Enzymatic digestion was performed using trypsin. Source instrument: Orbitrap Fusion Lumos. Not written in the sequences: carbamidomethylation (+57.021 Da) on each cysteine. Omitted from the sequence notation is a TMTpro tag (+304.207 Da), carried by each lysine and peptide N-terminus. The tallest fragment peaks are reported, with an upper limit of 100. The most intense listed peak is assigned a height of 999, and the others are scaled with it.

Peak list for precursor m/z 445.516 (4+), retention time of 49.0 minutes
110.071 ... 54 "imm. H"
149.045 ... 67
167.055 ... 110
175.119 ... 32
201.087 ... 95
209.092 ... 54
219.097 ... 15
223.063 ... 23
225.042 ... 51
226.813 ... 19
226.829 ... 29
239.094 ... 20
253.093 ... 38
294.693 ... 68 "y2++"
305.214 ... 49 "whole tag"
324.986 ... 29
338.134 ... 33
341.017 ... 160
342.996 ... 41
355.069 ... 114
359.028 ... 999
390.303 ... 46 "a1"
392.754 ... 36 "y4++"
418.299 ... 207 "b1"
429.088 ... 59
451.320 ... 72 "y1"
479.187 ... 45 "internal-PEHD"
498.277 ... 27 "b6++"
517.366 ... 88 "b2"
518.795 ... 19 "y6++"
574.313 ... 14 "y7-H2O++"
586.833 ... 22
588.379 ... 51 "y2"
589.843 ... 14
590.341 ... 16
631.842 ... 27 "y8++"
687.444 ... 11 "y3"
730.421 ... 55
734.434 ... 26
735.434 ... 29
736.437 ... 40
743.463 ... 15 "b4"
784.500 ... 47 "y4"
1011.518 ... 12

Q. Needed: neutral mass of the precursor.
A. 1778.035 Da, the result of (m/z minus 1.00728) times 4.

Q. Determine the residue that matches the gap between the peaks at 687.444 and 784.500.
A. With a residue mass of 97.053, proline (P) matches the gap of 97.056.

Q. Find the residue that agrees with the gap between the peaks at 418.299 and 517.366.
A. The distance between the peaks is 99.067, which fits the residue mass of valine (V), 99.068.

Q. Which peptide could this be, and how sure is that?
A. LVPEHDPVHK
Reliability: very high, 99%

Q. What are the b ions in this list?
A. b1, b2, b4 and b6.